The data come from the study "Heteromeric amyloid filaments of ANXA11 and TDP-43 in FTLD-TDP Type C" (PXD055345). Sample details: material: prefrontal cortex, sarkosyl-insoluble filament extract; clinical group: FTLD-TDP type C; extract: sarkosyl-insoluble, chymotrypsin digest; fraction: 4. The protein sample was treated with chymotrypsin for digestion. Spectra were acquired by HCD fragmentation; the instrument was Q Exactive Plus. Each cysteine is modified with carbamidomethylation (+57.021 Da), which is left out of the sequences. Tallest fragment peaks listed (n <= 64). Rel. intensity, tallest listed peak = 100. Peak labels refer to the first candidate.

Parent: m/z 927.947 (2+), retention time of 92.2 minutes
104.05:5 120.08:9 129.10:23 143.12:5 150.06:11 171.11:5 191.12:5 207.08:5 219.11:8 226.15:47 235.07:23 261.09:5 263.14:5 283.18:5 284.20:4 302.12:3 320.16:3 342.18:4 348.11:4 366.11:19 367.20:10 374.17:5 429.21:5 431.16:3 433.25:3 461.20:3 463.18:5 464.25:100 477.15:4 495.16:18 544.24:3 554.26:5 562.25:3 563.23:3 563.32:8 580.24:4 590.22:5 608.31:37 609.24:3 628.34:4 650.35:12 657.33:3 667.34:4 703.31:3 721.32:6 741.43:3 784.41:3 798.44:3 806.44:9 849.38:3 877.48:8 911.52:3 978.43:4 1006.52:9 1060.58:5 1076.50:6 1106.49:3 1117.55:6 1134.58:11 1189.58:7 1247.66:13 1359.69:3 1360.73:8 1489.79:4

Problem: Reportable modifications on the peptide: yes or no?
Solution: Yes, it is modified: oxidation on M1.

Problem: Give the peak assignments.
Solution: 464.25 [y4], 226.15 [internal-PK], 235.07 [b2], 366.11 [b3], 495.16 [b4], 1247.66 [y12], 650.35 [y6], 1134.58 [y11], 367.20 [y3], 1006.52 [y10], 806.44 [y8], 877.48 [y9], 563.32 [y5], 1360.73 [y13], 1117.55 [y11-NH3], 721.32 [b6], 261.09 [internal-ME], 104.05 [immonium M], 207.08 [a2], 283.18 [internal-PKG], 374.17 [internal-MEL], 1489.79 [y14], 978.43 [b8], 477.15 [b4-H2O], 431.16 [b4-CH4SO], 703.31 [b6-H2O], 657.33 [b6-CH4SO], 302.12 [b3-CH4SO], 1106.49 [b10], 849.38 [b7]

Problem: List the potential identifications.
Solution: M[Oxidation]SMELLQEAGVSVPKGY - 95%

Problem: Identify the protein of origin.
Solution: Succinate--CoA ligase [ADP-forming] subunit beta, mitochondrial (SUCLA2, Q9P2R7), residues 59 to 75.

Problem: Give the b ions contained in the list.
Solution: b2, b3, b4, b6, b7, b8 and b10.

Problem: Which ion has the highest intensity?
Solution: What appears at m/z 464.25 is y4, namely the last 4 residues (PKGY), charge 1+.

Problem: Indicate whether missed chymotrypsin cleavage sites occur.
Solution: The chain stayed uncut after L5 and L6, which makes 2.